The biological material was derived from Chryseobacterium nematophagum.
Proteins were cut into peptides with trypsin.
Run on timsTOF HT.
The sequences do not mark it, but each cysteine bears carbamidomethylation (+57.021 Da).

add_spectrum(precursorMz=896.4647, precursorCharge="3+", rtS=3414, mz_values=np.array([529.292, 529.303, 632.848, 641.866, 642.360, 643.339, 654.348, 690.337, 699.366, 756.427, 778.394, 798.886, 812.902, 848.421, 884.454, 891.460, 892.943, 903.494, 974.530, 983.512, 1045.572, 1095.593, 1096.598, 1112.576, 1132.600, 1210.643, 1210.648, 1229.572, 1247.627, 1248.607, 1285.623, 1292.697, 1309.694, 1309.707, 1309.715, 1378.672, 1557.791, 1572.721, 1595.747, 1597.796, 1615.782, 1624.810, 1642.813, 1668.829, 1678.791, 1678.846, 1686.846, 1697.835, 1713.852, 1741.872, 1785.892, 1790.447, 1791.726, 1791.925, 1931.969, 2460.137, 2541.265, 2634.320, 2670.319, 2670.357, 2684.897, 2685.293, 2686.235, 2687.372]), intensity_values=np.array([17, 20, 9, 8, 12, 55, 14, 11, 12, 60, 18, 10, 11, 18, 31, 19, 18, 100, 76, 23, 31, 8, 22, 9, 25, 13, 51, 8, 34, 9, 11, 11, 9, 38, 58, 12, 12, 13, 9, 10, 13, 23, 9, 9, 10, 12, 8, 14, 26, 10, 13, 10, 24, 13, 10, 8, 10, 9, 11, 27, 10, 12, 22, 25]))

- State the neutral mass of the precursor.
  Neutral mass = 3 × (m/z − 1.00728) = 2686.372 Da.

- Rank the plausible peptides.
  1) IKNEVDNAVLNVMDSAAFINGPEVK, 99%

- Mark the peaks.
  529.30 y5 | 643.34 y6 | 699.37 b6 | 756.43 y7 | 778.39 b14 2+ | 812.90 b15-H2O 2+ | 848.42 b16-H2O 2+ | 884.45 b8 | 892.94 b17 2+ | 903.49 y8 | 974.53 y9 | 983.51 b9 | 1045.57 y10 | 1096.60 b10 | 1132.60 y11 | 1210.64 b11 | 1247.63 y12 | 1292.70 b12-NH3 | 1309.71 b12 | 1378.67 y13 | 1624.81 b15-H2O | 1642.81 b15 | 1686.85 y16-H2O | 1713.85 b16 | 1931.97 b18 | 2541.27 b24 | 2687.37 precursor

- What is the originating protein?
  DegT/DnrJ/EryC1/StrS family aminotransferase (D1632_09295, A0A3M7LB74), residues 16 to 40 (other genes whose proteins hold it: 1).